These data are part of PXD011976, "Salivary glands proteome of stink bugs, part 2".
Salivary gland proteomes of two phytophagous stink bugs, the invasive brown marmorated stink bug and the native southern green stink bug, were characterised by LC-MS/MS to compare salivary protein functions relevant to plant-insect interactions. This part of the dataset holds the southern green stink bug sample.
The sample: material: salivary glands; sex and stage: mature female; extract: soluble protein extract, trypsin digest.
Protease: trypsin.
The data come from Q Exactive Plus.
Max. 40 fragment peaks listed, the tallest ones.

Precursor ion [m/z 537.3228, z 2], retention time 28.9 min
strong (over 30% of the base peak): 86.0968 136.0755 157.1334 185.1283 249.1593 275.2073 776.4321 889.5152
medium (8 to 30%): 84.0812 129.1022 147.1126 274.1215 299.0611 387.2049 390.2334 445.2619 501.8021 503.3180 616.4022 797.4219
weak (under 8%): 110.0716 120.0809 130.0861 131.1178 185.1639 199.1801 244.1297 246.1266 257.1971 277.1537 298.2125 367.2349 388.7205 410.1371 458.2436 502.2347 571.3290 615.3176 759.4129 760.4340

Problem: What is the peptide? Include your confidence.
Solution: ALIC[Carbamidomethyl]LIDKK (99%)

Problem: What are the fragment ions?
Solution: {"147.1126": "y1", "275.2073": "y2", "390.2334": "y3", "503.3180": "y4", "616.4022": "y5", "776.4321": "y6", "388.7205": "y6^2+", "889.5152": "y7", "445.2619": "y7^2+", "501.8021": "y8^2+", "185.1283": "b2", "298.2125": "b3", "458.2436": "b4", "571.3290": "b5", "129.1022": "y1-H2O", "130.0861": "y1-NH3", "257.1971": "y2-H2O", "759.4129": "y6-NH3", "157.1334": "a2", "244.1297": "internal DK", "246.1266": "internal IC[Carbamidomethyl]-CO", "274.1215": "internal IC[Carbamidomethyl]", "387.2049": "internal LIC[Carbamidomethyl]", "502.2347": "internal C[Carbamidomethyl]LID", "84.0812": "imm. K-NH3", "86.0968": "imm. L/I"}